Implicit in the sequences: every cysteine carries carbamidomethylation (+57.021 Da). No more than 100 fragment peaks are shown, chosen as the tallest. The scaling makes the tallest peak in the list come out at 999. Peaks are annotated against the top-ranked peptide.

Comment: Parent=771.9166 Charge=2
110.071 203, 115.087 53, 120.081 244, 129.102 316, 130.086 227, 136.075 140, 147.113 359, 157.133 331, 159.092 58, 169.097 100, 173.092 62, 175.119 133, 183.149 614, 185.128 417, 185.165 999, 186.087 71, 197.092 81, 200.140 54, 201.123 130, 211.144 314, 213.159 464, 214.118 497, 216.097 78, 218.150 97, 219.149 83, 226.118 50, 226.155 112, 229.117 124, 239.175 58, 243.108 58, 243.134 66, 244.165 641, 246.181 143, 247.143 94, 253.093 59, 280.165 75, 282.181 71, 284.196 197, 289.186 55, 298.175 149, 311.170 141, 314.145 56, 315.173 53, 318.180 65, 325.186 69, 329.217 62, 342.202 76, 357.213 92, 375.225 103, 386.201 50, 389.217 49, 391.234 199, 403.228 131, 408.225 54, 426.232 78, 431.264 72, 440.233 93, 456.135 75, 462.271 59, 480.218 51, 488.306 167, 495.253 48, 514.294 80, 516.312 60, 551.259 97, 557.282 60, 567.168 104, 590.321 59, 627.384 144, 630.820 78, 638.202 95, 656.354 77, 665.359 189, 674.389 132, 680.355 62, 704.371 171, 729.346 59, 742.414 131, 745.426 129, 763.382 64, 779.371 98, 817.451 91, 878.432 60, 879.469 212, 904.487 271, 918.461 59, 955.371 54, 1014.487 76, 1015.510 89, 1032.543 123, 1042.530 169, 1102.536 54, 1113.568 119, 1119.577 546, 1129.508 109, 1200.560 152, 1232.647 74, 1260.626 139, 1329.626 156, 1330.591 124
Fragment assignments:
147.113: y1 +K
244.165: y2 +P
391.234: y3 +F
462.271: y4 +A
704.371: y6 +NQ
817.451: y7 +I
904.487: y8 +S
1032.543: y9 +Q
1119.577: y10 +S
665.359: y12++ +PL
214.118: b2 +VN
311.170: b3 +P
129.102: y1-H2O
130.086: y1-NH3
226.155: y2-H2O
1015.510: y9-NH3
656.354: y12-H2O++
197.092: b2-NH3
280.165: int. PLS-H2O
298.175: int. PLS
314.145: int. NQA
325.186: int. NPL
426.232: int. PLSQ
120.081: imm(F)
Candidates:
- VNPLSQSINQAFPK: 0.99
Calculated mass: 1541.8202 Da | Explained intensity: 34% | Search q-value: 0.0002 | Order taken from the database: V1-N2, N9-Q10

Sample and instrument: The enzyme used for digestion was trypsin. Data were collected with HCD fragmentation on Q Exactive.